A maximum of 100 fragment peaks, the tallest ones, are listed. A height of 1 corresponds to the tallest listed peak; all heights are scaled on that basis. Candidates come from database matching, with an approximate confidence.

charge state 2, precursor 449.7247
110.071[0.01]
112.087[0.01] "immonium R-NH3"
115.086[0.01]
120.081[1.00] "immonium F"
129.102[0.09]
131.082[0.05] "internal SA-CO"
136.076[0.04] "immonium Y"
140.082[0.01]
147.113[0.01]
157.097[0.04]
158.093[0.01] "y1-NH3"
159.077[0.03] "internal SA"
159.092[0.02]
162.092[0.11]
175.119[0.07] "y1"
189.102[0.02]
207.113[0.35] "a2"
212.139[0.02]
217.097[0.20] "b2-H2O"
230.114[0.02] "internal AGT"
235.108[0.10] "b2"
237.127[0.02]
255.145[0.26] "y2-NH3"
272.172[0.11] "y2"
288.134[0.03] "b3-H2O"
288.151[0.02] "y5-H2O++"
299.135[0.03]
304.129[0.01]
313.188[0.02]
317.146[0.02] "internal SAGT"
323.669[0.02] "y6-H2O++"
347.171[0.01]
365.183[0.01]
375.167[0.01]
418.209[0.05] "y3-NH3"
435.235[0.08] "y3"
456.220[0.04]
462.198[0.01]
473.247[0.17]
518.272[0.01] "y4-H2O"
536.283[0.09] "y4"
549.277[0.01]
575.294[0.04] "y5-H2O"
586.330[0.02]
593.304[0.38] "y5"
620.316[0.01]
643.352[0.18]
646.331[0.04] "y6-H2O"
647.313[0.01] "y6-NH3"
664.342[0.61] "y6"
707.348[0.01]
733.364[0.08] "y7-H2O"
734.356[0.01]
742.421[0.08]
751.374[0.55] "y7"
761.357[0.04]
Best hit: FSAGTYPR 99%
Chemical formula: C41H59N11O12 | Precursor error: +0.4 ppm | Intensity explained: 80% | Bonds covered: 7 of 7 | Source protein: Syncollin (SYCN, Q0VAF6) | Protein's organism: Homo sapiens | Residues the ladder does not order: none

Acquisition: organism=Homo sapiens. Recorded for this sample: clinical group: histologically normal; time: adult; material: pancreas; extract: basic reversed-phase peptide fractionation; method: basic reversed-phase fractionation, LTQ Orbitrap Elite; fraction: 03. Peptides were produced with trypsin as the protease. Precursor fragmentation: HCD.